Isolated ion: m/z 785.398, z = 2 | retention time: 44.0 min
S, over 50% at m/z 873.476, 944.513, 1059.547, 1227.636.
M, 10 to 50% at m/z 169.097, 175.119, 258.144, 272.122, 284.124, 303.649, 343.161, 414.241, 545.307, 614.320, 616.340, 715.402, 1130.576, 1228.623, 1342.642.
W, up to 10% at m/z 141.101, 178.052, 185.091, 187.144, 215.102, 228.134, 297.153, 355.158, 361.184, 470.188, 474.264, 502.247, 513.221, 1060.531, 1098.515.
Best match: AGVDPADASAVAALADR
Match confidence: almost certain, 99%
Calculated mass: 1568.7794 Da
Backbone bonds with an ion: 12 of 16
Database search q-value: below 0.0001
Source protein: Cytidylate kinase (cmk, A0A9R0P1M0)
Protein positions: 44-60
Observed mass: 1568.781 Da
Residues whose order the peaks leave open: A1-V3, S9-A10, A15-D16
Interpreted peaks: PA-28 internal at 141.101; PA internal at 169.097; y1 at 175.119; VD internal at 215.102; b3 at 228.134; SAV internal at 258.144; GVD internal at 272.122; DPA internal at 284.124; b4 at 343.161; PADA internal at 355.158; y3 at 361.184; y4 at 474.264; y5 at 545.307; y13^2 at 614.320; y6 at 616.340; y7 at 715.402; y9 at 873.476; y10 at 944.513; y11 at 1059.547; y12 at 1130.576; y13 at 1227.636; y14 at 1342.642

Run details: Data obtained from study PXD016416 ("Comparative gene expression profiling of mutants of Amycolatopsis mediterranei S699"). Material from Amycolatopsis mediterranei S699 was analysed. Proteome profiling compares wild type Amycolatopsis mediterranei S699 with the mutant DCO#34, which produces 24-desmethylrifamycin B, at 42 h and 96 h of growth to study how rifamycin and its analog are made. A strain that does not produce the analog serves as negative control. Recorded for this sample: material: cells. Cleaved with trypsin. Instrument | Q Exactive.